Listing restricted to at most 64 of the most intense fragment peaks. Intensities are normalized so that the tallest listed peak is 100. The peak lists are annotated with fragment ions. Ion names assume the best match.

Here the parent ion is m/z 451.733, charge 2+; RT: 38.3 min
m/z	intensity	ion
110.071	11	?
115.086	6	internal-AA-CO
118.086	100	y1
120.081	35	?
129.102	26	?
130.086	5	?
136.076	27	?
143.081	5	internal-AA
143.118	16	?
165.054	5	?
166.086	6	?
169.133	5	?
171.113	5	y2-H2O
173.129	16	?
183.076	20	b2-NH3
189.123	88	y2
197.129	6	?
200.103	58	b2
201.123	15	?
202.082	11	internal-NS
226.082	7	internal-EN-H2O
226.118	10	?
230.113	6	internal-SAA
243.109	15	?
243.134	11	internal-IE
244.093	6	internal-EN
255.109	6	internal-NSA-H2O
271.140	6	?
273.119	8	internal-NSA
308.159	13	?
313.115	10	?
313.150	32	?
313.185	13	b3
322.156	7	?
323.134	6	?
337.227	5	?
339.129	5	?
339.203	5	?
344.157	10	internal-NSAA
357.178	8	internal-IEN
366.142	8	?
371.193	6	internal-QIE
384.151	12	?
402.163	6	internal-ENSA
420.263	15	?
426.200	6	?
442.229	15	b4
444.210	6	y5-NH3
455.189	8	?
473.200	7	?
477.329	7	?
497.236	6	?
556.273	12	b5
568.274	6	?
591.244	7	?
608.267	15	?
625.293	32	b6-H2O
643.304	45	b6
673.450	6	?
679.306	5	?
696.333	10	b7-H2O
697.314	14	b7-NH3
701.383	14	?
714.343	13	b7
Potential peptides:
1. AQIENSAAV | 0.99
PTMs: none
Elemental formula: C37H63N11O15
Theoretical neutral mass: 901.4505 Da
Explained intensity: 56%
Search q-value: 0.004

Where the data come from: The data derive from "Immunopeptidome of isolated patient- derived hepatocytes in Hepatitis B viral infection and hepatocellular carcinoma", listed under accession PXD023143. Organism of origin: Homo sapiens. Sample details: extract: HLA-I bound peptides (immunoprecipitation). Digestion enzyme: none used. Fragment spectra were generated by HCD and measured on Orbitrap Fusion Lumos.